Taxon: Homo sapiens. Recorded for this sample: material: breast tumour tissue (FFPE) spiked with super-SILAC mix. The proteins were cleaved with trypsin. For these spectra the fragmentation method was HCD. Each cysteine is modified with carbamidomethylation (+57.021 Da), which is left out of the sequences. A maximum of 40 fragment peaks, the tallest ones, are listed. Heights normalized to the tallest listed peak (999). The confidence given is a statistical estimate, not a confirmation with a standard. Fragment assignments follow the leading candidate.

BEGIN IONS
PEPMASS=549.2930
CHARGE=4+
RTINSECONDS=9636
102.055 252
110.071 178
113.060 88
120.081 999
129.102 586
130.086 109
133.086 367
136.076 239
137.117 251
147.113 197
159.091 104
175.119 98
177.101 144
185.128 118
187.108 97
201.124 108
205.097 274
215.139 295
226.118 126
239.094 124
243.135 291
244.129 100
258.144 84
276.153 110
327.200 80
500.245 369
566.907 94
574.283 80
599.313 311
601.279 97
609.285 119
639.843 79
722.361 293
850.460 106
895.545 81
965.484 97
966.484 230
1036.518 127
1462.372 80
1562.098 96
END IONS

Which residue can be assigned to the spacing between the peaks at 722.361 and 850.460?
A residue mass of 128.095, that of lysine (K), matches the observed gap of 128.099.

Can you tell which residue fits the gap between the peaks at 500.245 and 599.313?
The spacing comes out at 99.068. That corresponds to valine (V), residue mass 99.068.

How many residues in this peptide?
It contains 19 residues.

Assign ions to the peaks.
147.113,y1
276.153,y2
609.285,y5
722.361,y6
850.460,y7
965.484,y8
1036.518,y9
639.843,y11^2
500.245,b4
599.313,b5
129.102,y1-H2O
130.086,y1-NH3
258.144,y2-H2O
574.283,y10-H2O^2
120.081,b2-H2O^2
177.101,GF-CO internal
205.097,GF internal
215.139,LE-CO internal
243.135,LE internal
244.129,N[+0.9840]K internal
102.055,immonium E

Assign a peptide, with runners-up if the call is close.
KQQDVLGFLEAN[+0.9840]KIGFEEK (99%)